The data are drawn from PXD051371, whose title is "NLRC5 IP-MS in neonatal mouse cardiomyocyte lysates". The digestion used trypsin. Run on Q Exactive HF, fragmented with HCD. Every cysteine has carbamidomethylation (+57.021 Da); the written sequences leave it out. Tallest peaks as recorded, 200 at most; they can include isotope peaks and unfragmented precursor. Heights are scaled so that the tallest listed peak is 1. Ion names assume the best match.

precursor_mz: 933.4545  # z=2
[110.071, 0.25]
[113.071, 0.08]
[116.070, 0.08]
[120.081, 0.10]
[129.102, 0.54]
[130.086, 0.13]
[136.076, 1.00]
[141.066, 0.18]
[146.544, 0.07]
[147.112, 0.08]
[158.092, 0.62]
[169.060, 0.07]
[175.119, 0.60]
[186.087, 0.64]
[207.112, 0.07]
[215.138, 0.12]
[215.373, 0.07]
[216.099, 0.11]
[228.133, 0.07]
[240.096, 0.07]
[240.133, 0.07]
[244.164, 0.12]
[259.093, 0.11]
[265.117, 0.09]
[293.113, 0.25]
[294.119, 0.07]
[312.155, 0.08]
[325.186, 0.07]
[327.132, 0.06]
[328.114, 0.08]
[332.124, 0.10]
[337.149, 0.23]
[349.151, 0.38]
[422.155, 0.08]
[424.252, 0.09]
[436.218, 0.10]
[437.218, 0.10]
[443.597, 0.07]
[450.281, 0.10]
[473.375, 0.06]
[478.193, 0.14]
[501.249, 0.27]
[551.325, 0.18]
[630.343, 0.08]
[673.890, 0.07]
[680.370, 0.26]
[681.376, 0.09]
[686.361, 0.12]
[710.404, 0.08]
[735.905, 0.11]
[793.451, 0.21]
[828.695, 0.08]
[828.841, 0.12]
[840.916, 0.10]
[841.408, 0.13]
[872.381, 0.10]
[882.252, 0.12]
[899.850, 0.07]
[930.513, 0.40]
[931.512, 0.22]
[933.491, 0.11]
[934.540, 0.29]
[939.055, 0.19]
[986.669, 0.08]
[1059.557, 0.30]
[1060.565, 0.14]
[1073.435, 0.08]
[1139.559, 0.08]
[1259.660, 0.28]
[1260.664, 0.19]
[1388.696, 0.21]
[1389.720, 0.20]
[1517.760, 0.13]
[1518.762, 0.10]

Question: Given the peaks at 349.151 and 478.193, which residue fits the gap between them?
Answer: Taking the difference yields 129.042, in agreement with glutamate (E), residue mass 129.043.

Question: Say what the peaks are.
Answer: y1 175.119, y3 450.281, y4 551.325, y5 680.370, y6 793.451, y7 930.513, y8 1059.557, y10 1259.660, y10^2+ 630.343, y11 1388.696, y12 1517.760, y13^2+ 840.916, b2 186.087, b3 349.151, b4 478.193, b9 1073.435, b2-17 169.060, b3-17 332.124, a2 158.092, internal EE 259.093, internal YE-28 265.117, internal YE 293.113, internal YEE 422.155, Imm-H 110.071, Imm-F 120.081, Imm-Y 136.076, internal YE 13C 294.119, y5 13C 681.376, y7 13C 931.512, y8 13C 1060.565, y10 13C 1260.664, y12 13C 1518.762

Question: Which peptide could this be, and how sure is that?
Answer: NAYEESLEHLETFKR
Conf.: secure

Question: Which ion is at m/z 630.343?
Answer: Identity of m/z 630.343: y10^2+ - the last 10 residues (SLEHLETFKR), charge 2+.